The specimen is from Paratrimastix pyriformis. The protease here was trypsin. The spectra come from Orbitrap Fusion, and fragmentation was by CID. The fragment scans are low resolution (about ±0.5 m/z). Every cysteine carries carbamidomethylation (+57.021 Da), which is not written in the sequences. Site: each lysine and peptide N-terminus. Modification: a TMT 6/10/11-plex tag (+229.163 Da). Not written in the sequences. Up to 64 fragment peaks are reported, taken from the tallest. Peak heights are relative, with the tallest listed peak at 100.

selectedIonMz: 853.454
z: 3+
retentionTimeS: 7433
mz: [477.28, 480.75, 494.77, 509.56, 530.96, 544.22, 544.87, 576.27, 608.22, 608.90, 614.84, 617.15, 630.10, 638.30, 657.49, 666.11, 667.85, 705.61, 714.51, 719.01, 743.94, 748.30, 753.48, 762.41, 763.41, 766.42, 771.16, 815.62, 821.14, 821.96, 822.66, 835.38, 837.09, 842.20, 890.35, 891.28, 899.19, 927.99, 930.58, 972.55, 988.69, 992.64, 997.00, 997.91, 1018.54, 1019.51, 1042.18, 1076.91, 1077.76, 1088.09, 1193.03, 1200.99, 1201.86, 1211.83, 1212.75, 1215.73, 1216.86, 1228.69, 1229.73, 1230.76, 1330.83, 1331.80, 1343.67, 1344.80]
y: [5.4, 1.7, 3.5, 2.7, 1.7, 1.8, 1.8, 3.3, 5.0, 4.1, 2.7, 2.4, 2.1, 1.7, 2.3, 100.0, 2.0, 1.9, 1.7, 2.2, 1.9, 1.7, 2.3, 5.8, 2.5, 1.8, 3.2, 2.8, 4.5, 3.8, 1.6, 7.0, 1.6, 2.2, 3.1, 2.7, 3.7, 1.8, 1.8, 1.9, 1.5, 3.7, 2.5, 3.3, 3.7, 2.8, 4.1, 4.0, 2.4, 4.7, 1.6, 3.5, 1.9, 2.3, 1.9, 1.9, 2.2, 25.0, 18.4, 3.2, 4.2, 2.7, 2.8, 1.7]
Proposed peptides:
1. RYVGPWVQDPLQQWVSTNR - 99%
Modifications: only the fixed ones | Formula: C114[13C]4H177N32[15N]O31 | Cleavages seen: 7 of 18 | Protein: Thioredoxin domain-containing protein (PAPYR_6745, A0ABQ8UJ37) | Location: 219-237 | Observed mass: 2557.340 Da
Peaks accounted for:
mz,ion
666.11,b9++
1228.69,y10
1229.73,y10 M+1
762.41,y6
477.28,y4
1330.83,b9
899.19,b13++
1018.54,y8
494.77,b6++
576.27,y5
771.16,b11++
1019.51,y8 M+1
1343.67,y11
614.84,y10++
1331.80,b9 M+1
763.41,y6 M+1
1344.80,y11 M+1